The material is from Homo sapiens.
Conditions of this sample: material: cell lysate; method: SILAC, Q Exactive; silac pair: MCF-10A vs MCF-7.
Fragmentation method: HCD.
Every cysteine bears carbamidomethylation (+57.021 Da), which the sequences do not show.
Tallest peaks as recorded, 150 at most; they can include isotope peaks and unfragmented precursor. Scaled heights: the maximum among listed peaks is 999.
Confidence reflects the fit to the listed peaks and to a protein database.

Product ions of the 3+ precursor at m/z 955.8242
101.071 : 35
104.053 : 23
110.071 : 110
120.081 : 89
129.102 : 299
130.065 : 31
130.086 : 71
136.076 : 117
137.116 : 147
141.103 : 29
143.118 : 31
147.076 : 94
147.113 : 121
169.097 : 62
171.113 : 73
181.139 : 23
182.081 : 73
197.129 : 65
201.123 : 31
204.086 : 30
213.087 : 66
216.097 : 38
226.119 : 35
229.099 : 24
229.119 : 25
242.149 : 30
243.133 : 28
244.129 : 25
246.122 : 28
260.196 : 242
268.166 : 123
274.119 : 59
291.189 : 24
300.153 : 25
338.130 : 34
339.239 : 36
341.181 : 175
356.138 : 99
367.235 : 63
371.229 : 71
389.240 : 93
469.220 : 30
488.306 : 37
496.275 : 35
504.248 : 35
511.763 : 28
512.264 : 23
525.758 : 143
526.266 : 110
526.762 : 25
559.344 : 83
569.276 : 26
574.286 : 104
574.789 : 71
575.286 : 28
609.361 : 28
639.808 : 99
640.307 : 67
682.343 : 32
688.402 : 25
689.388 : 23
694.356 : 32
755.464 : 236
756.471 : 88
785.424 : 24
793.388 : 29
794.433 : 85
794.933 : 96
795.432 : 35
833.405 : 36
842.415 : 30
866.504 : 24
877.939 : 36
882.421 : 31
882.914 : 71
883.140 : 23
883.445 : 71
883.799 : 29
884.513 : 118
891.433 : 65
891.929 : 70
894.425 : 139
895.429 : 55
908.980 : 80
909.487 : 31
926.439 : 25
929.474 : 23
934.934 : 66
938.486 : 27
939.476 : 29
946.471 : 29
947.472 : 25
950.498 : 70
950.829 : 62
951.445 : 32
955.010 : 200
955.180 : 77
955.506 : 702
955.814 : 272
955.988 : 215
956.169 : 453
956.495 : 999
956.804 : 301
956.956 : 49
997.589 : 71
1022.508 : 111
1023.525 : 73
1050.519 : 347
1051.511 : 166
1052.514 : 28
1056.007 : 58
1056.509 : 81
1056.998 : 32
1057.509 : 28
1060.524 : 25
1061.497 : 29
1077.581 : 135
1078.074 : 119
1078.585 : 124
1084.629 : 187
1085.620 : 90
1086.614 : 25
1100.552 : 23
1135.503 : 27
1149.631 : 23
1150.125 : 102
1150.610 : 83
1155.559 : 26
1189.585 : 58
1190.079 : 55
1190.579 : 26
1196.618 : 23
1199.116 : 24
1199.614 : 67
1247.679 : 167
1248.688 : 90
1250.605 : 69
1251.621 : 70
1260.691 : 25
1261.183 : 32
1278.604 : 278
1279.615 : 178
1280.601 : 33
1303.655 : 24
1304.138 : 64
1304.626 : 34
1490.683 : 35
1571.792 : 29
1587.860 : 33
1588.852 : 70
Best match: MSHLGRPDGVPMPDKYSLEPVAVELK (0.99)
Modified residues: none | Calculated mass: 2864.4565 Da | Source protein: Phosphoglycerate kinase 1 (PGK1, P00558) | Species: Homo sapiens | Precursor neutral mass: 2864.451 Da
Assigned peaks: 147.113: y1+, 260.196: y2+, 389.240: y3+, 488.306: y4+, 559.344: y5+, 755.464: y7+, 884.513: y8+, 997.589: y9+, 1084.629: y10+, 1247.679: y11+, 688.402: y12++, 1587.860: y14+, 794.433: y14++, 1199.116: y22++, 356.138: b3+, 469.220: b4+, 682.343: b6+, 894.425: b8+, 951.445: b9+, 1050.519: b10+, 525.758: b10++, 574.286: b11++, 1278.604: b12+, 639.808: b12++, 1490.683: b14+, 891.433: b16++, 934.934: b17++, 1056.007: b19++, 1189.585: b22++, 129.102: y1-H2O+, 130.086: y1-NH3+, 371.229: y3-H2O+, 866.504: y8-H2O+, 785.424: y14-H2O++, 338.130: b3-H2O+, 882.421: b16-H2O++, 882.914: b16-NH3++, 926.439: b17-NH3++, 1250.605: a12+, 143.118: internal-LG-CO, 171.113: internal-LG, 197.129: internal-VP, 201.123: internal-SL, 213.087: internal-PD, 229.099: internal-PM, 229.119: internal-VE, 243.133: internal-LE, 244.129: internal-DK, 268.166: internal-PVA, 300.153: internal-AVE, 341.181: internal-PDK, 367.235: internal-PVAV, 496.275: internal-PVAVE, 504.248: internal-PDKY, 569.276: internal-PMPDK, 609.361: internal-PVAVEL, 104.053: immonium M, 110.071: immonium H, 136.076: immonium Y, 574.789: b11++ 13C, 575.286: b11++ 13C2, 640.307: b12++ 13C, 756.471: y7+ 13C, 794.933: y14++ 13C, 795.432: y14++ 13C2, 891.929: b16++ 13C, 895.429: b8+ 13C, 1056.509: b19++ 13C, 1190.079: b22++ 13C, 1190.579: b22++ 13C2, 1199.614: y22++ 13C, 1248.688: y11+ 13C, 1279.615: b12+ 13C